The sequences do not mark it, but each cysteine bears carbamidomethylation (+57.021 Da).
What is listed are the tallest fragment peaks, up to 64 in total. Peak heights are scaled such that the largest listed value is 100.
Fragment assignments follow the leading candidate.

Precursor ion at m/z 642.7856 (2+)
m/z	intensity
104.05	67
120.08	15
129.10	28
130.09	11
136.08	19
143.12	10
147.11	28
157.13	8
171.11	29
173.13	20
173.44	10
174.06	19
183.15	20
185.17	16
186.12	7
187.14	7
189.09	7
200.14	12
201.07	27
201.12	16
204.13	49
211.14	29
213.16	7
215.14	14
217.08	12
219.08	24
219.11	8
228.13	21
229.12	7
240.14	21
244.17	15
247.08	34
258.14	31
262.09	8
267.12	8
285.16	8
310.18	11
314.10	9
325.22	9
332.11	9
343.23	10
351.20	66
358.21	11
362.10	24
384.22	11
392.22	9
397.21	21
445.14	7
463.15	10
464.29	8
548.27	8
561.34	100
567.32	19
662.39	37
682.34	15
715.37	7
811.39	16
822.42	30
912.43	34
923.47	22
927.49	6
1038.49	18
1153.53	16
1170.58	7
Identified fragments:
147.11  y1 +K
204.13  y2 +G
351.20  y3 +F
464.29  y4 +L
561.34  y5 +P
662.39  y6 +T
822.42  y7 +C
923.47  y8 +T
1038.49  y9 +D
1153.53  y10 +D
247.08  b2 +MD
362.10  b3 +D
463.15  b4 +T
129.10  y1-H2O
130.09  y1-NH3
186.12  y2-H2O
445.14  b4-H2O
219.08  a2
183.15  int(PL-CO)
189.09  int(DT-CO)
211.14  int(PL)
217.08  int(DT)
262.09  int(TC)
314.10  int(DDT-H2O)
332.11  int(DDT)
358.21  int(PLF)
104.05  immonium M
120.08  immonium F
Sequence: MDDTCTPLFGK [confident, 99%]
Formula: C54H85N13O19S2 | Calculated monoisotopic mass: 1283.5526 Da | Order not shown by the fragments: none

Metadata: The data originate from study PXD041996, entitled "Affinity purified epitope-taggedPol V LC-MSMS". Taxonomy: Arabidopsis thaliana. RNA polymerase V was affinity purified from an Arabidopsis thaliana T87 cell line stably expressing FLAG-tagged NRPE1 and analysed by LC-MS/MS to confirm its subunit composition, supporting a cryo-EM structure of the Pol V elongation complex bound to KTF1. A single run was acquired. The sample: strain: T87 cell line; material: cultured cells; genotype: stably expressing 3xFLAG-10xHis-NRPE1 and GFP; extract: anti-FLAG affinity purified Pol V complex; medium: JPL3 medium. Proteins were cut into peptides with trypsin. MS/MS on Q Exactive, fragmentation by HCD.